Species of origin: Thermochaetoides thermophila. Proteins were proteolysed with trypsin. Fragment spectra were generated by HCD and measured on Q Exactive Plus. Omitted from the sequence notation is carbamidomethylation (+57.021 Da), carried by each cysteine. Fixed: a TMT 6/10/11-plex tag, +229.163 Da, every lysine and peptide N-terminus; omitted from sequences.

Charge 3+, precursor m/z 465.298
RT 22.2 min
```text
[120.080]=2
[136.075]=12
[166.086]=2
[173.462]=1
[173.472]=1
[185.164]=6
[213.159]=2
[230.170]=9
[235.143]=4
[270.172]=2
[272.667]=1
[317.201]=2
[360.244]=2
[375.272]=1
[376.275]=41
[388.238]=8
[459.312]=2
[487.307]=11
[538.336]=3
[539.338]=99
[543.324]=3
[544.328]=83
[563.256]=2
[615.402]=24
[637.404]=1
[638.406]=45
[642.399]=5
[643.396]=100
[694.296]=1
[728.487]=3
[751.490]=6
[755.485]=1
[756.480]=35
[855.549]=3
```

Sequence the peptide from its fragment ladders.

Precursor m/z 465.298, charge 3+, neutral mass 1392.872 Da.

y ladder from the C-terminus, baseline water + proton = 19.018:
y1 376.275: +357.257 = K(+229.16)
y2 539.338: +163.063 = Y
y3 638.406: +99.068 = V
y4 751.490: +113.084 = L/I
Subtracting the last y ion from MH+: 642.39 = a gap of unknown composition

b series, read from the N-terminus, starting from a proton (1.007):
b1 317.201: +316.194 = S with the terminal +229.16
b2 388.238: +71.037 = A
b3 487.307: +99.069 = V
b4 544.328: +57.021 = G
b5 643.396: +99.068 = V
b6 756.480: +113.084 = L/I
b7 855.549: +99.069 = V
Step from the last b ion to MH+ less water: 520.32 = maybe K(+229.16) + Y; order not shown

With a calculated mass of 1392.875 Da, SAVGVIVYK is the matched peptide. Note that the steps do not separate L from I.

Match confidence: secure
Labelled peaks: 136.08 [imm Y], 185.16 [internal VI-CO], 213.16 [internal VI], 230.17 [tag ion], 270.17 [y2++], 317.20 [b1], 360.24 [a2], 376.28 [y1], 388.24 [b2], 459.31 [a3], 487.31 [b3], 539.34 [y2], 544.33 [b4], 615.40 [a5], 638.41 [y3], 643.40 [b5], 728.49 [a6], 751.49 [y4], 756.48 [b6], 855.55 [b7]